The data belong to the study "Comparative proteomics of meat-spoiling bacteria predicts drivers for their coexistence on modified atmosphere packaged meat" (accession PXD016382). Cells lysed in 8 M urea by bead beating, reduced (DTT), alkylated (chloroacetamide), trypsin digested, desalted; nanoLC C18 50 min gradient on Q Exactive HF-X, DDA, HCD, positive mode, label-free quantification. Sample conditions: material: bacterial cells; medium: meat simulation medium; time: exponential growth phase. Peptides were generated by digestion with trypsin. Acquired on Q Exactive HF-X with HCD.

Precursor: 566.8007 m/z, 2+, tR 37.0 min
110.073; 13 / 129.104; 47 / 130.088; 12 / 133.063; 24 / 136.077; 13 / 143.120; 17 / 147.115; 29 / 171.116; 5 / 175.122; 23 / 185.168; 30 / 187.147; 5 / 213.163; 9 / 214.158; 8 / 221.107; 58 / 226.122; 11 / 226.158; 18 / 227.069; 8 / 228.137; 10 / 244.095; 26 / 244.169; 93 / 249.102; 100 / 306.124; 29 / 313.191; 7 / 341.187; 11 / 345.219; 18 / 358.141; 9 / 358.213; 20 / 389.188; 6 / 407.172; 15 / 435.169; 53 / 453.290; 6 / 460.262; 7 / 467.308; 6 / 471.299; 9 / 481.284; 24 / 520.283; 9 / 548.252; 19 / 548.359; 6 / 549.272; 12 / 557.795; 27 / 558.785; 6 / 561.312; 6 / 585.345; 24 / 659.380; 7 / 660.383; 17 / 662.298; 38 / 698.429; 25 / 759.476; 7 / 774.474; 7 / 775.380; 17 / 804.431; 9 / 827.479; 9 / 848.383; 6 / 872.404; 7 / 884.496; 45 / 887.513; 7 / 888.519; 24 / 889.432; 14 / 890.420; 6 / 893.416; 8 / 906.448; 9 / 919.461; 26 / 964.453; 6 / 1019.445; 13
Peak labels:
- 147.115: y(1) +K
- 244.169: y(2) +P
- 358.213: y(3) +N
- 471.299: y(4) +L
- 585.345: y(5) +N
- 698.429: y(6) +L
- 827.479: y(7) +E
- 884.496: y(8) +G
- 249.102: b(2) +(pyro)-QH
- 306.124: b(3) +G
- 435.169: b(4) +E
- 548.252: b(5) +L
- 662.298: b(6) +N
- 775.380: b(7) +L
- 889.432: b(8) +N
- 129.104: y(1)-H2O
- 130.088: y(1)-NH3
- 226.158: y(2)-H2O
- 341.187: y(3)-NH3
- 453.290: y(4)-H2O
- 872.404: b(8)-NH3
- 221.107: a(2)
- 407.172: a(4)
- 557.795: p-H2O^2+
- 228.137: internal LN
- 110.073: imm. H
Peptide call: (pyro)-QHGELNLNPK
Match confidence: confident, 99%
Mods: cyclisation to pyroglutamate on the N-terminus
Theoretical neutral mass: 1131.5673 Da
Error: +17.3 ppm
Explained intensity: 63%
Bonds covered: 8 of 9
Protein match: Chromosomal replication initiator protein DnaA (dnaA, A0A1D2KLJ2)
Taxon: Brochothrix thermosphacta
Precursor neutral mass: 1131.587 Da
Order not shown by the fragments: Q1-H2